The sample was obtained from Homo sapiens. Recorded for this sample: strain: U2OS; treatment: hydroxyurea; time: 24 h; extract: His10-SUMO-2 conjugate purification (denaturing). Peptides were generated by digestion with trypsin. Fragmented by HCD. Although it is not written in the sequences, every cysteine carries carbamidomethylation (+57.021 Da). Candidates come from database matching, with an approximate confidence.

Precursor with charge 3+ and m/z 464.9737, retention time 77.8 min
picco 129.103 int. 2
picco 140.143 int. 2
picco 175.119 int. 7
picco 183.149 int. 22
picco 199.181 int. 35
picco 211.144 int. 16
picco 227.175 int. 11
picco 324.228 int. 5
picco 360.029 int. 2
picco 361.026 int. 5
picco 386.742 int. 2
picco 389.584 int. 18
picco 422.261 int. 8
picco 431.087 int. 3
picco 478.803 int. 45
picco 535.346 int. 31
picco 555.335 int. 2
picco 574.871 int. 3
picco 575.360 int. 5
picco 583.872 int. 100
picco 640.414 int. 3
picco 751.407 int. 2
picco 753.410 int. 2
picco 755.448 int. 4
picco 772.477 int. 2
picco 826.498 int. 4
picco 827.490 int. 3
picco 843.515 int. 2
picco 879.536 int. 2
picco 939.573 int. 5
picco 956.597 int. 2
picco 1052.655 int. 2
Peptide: ILPLLASLQRIR
Certainty: 99%
Mods: none
Formula: C64H117N19O15
Mass error: +1.2 ppm
Share of listed intensity explained: 93%
Bond coverage: 7 of 11
Precursor neutral mass: 1391.899 Da
Fragment assignments:
175.119: y1+
772.477: y6+
386.742: y6++
843.515: y7+
422.261: y7++
956.597: y8+
478.803: y8++
535.346: y9++
583.872: y10++
389.584: y10+++
640.414: y11++
227.175: b2+
324.228: b3+
555.335: y4-NH3+
755.448: y6-NH3+
939.573: y8-NH3+
1052.655: y9-NH3+
574.871: y10-H2O++
575.360: y10-NH3++
199.181: a2+
183.149: internal LP-CO
211.144: internal LP